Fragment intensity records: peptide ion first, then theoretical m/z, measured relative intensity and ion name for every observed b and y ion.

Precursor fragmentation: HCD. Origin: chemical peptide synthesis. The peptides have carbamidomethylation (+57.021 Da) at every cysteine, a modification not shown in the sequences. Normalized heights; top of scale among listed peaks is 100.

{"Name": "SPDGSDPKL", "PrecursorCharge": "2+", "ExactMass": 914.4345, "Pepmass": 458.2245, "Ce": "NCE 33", "m_z": [132.102,185.092,260.197,300.119,357.140,357.250,414.709,444.173,559.199,559.309,616.330,731.357,784.347,828.410], "relInt": [5,21,22,14,10,100,10,3,35,1,12,22,5,2], "ion": ["y1","b2","y2","b3","b4","y3","y8²⁺","b5","b6","y5","y6","y7","b8","y8"]}

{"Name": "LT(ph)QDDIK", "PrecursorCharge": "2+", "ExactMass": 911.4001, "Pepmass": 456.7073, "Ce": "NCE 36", "m_z": [147.113,260.197,295.105,375.224,490.251,618.309], "relInt": [76,100,2,24,26,16], "ion": ["y1","y2","b2","y3","y4","y5"]}

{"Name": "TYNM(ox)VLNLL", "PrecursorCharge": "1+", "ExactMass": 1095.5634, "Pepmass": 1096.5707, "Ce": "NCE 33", "m_z": [265.118,379.161,526.197,625.265,738.349,852.392,965.476], "relInt": [28,73,100,32,14,7,8], "ion": ["b2","b3","b4","b5","b6","b7","b8"]}

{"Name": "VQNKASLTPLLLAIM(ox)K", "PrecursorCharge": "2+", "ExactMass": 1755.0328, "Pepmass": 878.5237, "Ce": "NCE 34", "m_z": [147.113,228.134,294.148,342.177,407.232,470.272,478.269,526.809,541.309,583.351,591.353,628.341,639.893,675.411,704.438,707.939,741.425,764.960,817.522,828.990,842.473,914.574,1015.622,1052.610,1128.706,1165.694,1215.738,1278.778,1286.775,1349.815,1414.870,1528.913], "relInt": [21,99,100,35,43,35,57,35,62,34,34,14,9,5,20,6,15,4,4,6,23,50,25,20,10,16,31,4,28,10,5,6], "ion": ["y1","b2","y2","b3","y3","b4","y4","b10²⁺","b5","b11²⁺","y5","b6","b12²⁺","b13²⁺","y6","y13²⁺","b7","y14²⁺","y7","y15²⁺","b8","y8","y9","b10","y10","b11","y11","b12","y12","b13","y13","y14"]}

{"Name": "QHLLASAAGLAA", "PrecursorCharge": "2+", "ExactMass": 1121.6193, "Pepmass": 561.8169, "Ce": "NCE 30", "m_z": [161.092,266.125,274.176,331.198,361.203,379.209,396.722,402.235,425.233,473.272,481.775,492.293,563.330,650.362,721.399,792.436,849.458,962.542], "relInt": [39,4,2,2,26,6,17,2,26,3,6,4,9,7,54,10,100,15], "ion": ["y2","b2","y3","y4","b7²⁺","b3","b8²⁺","y5","b9²⁺","y6","b10²⁺","b4","b5","b6","b7","b8","b9","b10"]}

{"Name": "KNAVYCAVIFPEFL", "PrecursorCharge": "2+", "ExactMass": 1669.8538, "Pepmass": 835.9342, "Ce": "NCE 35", "m_z": [132.102,243.145,279.170,314.182,404.195,408.213,413.251,453.729,505.266,510.271,576.314,652.334,736.345,807.382,906.450,1019.534,1166.603,1392.698], "relInt": [13,6,94,6,5,6,17,7,100,1,14,28,10,39,69,60,35,5], "ion": ["y1","b2","y2","b3","b7²⁺","y3","b4","b8²⁺","y4","b9²⁺","b5","y5","b6","b7","b8","b9","b10","b12"]}

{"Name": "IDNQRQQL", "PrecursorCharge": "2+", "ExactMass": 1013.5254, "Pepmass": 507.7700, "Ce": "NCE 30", "m_z": [132.102,229.118,260.160,314.164,343.161,378.193,393.714,442.223,471.220,544.320,627.321,672.379,755.379,786.422,883.438,901.449], "relInt": [14,50,7,4,6,13,7,16,3,21,17,20,24,71,12,100], "ion": ["y1","b2","y2","b5²⁺","b3","b6²⁺","y6²⁺","b7²⁺","b4","y4","b5","y5","b6","y6","b7","y7"]}

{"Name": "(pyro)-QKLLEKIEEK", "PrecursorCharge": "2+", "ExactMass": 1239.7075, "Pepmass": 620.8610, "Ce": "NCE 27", "m_z": [147.113,240.134,276.155,353.218,405.198,444.755,466.302,483.287,501.298,518.282,547.808,565.345,595.345,646.377,723.440,775.420,836.524,888.504,965.567,1001.588,1094.609], "relInt": [47,81,100,79,25,4,51,2,37,28,7,2,26,46,9,44,12,29,38,19,22], "ion": ["y1","b2","y2","b3","y3","y7²⁺","b4","b8²⁺","y8²⁺","y4","b9²⁺","y9²⁺","b5","y5","b6","y6","b7","y7","b8","y8","b9"]}

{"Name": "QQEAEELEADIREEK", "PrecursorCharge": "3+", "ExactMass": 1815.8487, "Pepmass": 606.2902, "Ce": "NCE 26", "m_z": [147.113,257.124,276.155,337.695,386.167,395.209,405.198,430.727,495.249,551.791,561.299,586.247,616.312,674.383,680.833,715.289,716.352,780.873,789.410,828.373,835.879,844.902,860.447,989.490,1102.574], "relInt": [7,9,14,22,2,4,1,18,27,45,5,1,79,13,86,4,100,96,11,2,3,5,18,12,3], "ion": ["y1","b2","y2","y5²⁺","b3","y6²⁺","y3","y7²⁺","y8²⁺","y9²⁺","y4","b5","y10²⁺","y5","y11²⁺","b6","y12²⁺","y13²⁺","y6","b7","b14²⁺","y14²⁺","y7","y8","y9"]}

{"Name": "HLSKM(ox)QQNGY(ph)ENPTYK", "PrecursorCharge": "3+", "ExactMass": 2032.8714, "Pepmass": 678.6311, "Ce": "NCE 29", "m_z": [147.113,251.150,310.176,338.182,371.189,411.224,435.219,466.277,492.240,508.277,520.751,526.210,583.232,613.313,622.320,642.266,647.261,706.787,711.290,741.371,751.362,763.808,784.808,812.335,848.855,862.859,869.430,892.371,944.390,948.914,994.392,1051.413,1165.456], "relInt": [33,100,51,7,10,6,15,5,20,50,3,7,7,3,18,10,4,11,2,3,13,46,3,2,9,8,5,65,2,26,8,28,15], "ion": ["y1","b2","y2","b3","b6²⁺","y3","b7²⁺","b4","b8²⁺","y4","b9²⁺","y8²⁺","y9²⁺","b5","y5","b10²⁺","y10²⁺","b11²⁺","y11²⁺","b6","y6","b12²⁺","y12²⁺","b13²⁺","y13²⁺","b14²⁺","b7","y14²⁺","b15²⁺","y15²⁺","y7","y8","y9"]}